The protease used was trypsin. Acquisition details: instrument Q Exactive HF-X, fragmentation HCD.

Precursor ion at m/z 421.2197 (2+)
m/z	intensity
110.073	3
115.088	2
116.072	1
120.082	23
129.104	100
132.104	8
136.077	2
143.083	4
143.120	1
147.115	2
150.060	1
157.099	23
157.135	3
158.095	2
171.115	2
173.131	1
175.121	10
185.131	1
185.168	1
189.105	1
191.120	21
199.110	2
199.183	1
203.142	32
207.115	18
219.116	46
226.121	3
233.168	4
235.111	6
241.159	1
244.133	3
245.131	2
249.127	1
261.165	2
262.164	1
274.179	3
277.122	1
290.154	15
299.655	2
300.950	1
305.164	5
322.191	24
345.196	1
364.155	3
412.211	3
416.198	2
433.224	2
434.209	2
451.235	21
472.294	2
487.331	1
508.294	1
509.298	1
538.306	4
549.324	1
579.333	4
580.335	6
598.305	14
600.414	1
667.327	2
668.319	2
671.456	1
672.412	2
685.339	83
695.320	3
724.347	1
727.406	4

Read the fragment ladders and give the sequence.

At charge 2+, a precursor m/z of 421.2197 gives a neutral mass of 840.425 Da.

y ions in order from the C-terminus, measured from water plus a proton (19.018):
y1 175.121: +156.103 = R
y2 322.191: +147.070 = F
y3 451.235: +129.044 = E
y4 598.305: +147.070 = F
y5 685.339: +87.034 = S
MH+ - last y ion: 156.09 = a gap (could be R, or G + V, in either order)

b ladder from the N-terminus, baseline proton = 1.007:
b? 157.099: +156.092 = a gap (could be R, or G + V, in either order)
b? 244.133: +87.034 = S

So far the sequence reads <gap 156.092>SFEFR, with masses in place of the unread parts.

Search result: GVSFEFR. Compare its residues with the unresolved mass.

156.092 = GV (calculated 156.090)
Its calculated mass is 840.413 Da, and the precursor gives 840.425.

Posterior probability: 99%
Annotation: 120.082 is Imm-F, 129.104 is a2, 157.099 is b2, 158.095 is y1-NH3, 175.121 is y1, 207.115 is SF-CO internal, 226.121 is b3-H2O, 235.111 is SF internal, 244.133 is b3, 249.127 is FE-CO internal, 277.122 is FE internal, 299.655 is y4++, 305.164 is y2-NH3, 322.191 is y2, 364.155 is SFE internal, 412.211 is precursor-H2O++, 433.224 is y3-H2O, 434.209 is y3-NH3, 451.235 is y3, 598.305 is y4, 667.327 is y5-H2O, 685.339 is y5